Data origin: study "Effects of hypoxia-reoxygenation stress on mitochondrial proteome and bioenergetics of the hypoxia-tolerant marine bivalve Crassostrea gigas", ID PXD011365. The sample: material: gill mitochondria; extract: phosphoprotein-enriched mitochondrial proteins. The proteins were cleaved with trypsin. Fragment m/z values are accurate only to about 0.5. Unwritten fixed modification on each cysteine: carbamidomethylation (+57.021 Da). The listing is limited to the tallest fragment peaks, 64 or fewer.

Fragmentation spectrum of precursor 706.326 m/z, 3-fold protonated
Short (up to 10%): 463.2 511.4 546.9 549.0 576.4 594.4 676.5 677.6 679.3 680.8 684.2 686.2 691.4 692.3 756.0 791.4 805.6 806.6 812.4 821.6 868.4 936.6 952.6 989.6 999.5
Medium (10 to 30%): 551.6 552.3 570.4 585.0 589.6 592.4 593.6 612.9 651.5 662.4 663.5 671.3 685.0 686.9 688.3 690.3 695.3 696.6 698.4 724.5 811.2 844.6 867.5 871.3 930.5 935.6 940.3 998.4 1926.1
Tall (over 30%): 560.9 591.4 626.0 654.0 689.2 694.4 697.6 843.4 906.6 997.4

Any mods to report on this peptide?
None to report.

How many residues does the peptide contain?
The peptide is 20 residues long.

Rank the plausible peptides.
EHATIVDTPGVGESDEMTTK (near certain)

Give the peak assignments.
591.4 is y5-H2O | 654.0 is b13^2 | 697.6 is b14^2 | 626.0 is y12^2 | 997.4 is y9 | 560.9 is b11^2 | 592.4 is y5-H2O 13C | 688.3 is b14-H2O^2 | 998.4 is y9 13C | 811.2 is y7 | 867.5 is b8 | 589.6 is b12^2 | 935.6 is b18^2 | 552.3 is b5 | 651.5 is b6 | 724.5 is y6 | 940.3 is y8 | 676.5 is y13^2 | 549.0 is y10^2 | 868.4 is b8 13C | 463.2 is y4-NH3 | 511.4 is b10^2 | 812.4 is y7 13C

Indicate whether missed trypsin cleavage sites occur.
None were missed.

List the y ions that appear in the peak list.
y6, y7, y8, y9, y10, y12 and y13.